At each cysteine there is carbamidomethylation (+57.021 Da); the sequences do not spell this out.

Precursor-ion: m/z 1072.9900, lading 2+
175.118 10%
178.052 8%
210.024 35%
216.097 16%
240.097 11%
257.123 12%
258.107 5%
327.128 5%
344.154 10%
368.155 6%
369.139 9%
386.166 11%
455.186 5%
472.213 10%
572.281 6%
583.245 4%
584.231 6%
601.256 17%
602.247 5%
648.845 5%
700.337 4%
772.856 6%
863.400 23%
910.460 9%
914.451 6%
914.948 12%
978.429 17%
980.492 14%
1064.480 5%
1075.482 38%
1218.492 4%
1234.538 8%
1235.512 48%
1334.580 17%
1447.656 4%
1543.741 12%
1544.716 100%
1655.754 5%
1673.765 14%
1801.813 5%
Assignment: SQQQEPLVCPN(+0.98)YQSYFR
Conf.: 0.99
Mods: deamidation on N11
Theoretical neutral mass: 2143.9633 Da
Precursor error: +1.0 ppm
Order taken from the database: S1-Q2, S14-F16
Peak assignments:
* 1544.716 = y12
* 1235.512 = y9
* 1075.482 = y8
* 863.400 = y6
* 1334.580 = y10
* 601.256 = b5
* 978.429 = y7
* 216.097 = b2
* 1673.765 = y13
* 257.123 = internal QQ
* 386.166 = internal QQE
* 240.097 = internal QE-H2O
* 344.154 = b3
* 175.118 = y1
* 472.213 = b4
* 910.460 = b8
* 368.155 = internal QQE-H2O
* 772.856 = y12 2+
* 584.231 = b5-NH3
* 572.281 = y4
* 1801.813 = y14
* 258.107 = internal QE
* 327.128 = b3-NH3
* 1064.480 = parent-NH3 2+
* 1655.754 = y13-H2O
* 455.186 = b4-NH3
* 1447.656 = y11
* 700.337 = y5
* 1218.492 = y9-NH3
* 583.245 = b5-H2O

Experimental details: The study's record names Homo sapiens and Mus musculus. The proteins underwent trypsin digestion. Run on Q Exactive.